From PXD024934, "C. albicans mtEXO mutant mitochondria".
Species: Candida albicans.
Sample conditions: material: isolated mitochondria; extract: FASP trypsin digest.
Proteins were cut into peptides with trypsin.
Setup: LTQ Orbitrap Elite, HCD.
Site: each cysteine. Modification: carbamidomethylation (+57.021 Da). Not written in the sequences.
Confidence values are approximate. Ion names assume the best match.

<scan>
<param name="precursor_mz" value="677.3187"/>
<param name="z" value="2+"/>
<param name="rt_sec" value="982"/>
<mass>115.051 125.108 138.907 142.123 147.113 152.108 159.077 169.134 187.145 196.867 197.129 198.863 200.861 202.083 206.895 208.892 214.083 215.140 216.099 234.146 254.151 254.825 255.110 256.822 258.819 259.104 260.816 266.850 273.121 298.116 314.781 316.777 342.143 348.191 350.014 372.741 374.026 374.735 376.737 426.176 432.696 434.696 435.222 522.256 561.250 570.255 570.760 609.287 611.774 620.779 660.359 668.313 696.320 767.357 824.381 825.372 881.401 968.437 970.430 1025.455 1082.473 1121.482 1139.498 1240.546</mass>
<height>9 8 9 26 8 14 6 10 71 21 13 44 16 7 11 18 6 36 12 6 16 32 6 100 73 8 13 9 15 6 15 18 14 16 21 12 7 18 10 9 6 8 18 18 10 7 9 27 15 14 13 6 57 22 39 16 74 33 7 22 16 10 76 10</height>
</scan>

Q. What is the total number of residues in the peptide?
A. It has 17 residues.

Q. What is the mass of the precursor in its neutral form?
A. 1352.623 Da, which is the difference m/z − 1.00728 multiplied by 2.

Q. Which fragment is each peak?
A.
int. GG: 115.051
y1: 147.113
int. TG: 159.077
a2: 187.145
b2-H2O: 197.129
int. GGS: 202.083
b2: 215.140
int. TGG: 216.099
y2: 234.146
b3-H2O: 254.151
int. GGGS: 259.104
int. TGGG: 273.121
y4: 348.191
y5: 435.222
y6: 522.256
y15-H2O^2: 561.250
y15^2: 570.255
y15^2 M+1: 570.760
y7: 609.287
y16-H2O^2: 611.774
y16^2: 620.779
parent-H2O^2: 668.313
y8: 696.320
y9: 767.357
y10: 824.381
y11: 881.401
y12: 968.437
y13: 1025.455
y14: 1082.473
y15-H2O: 1121.482
y15: 1139.498
y16: 1240.546

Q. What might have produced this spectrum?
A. LTGGGSGGASSSSGGSK (confidence 99%)

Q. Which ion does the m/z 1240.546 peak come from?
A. m/z: 1240.546 | Ion: y16 | Description: the last 16 residues (TGGGSGGASSSSGGSK), charge 1+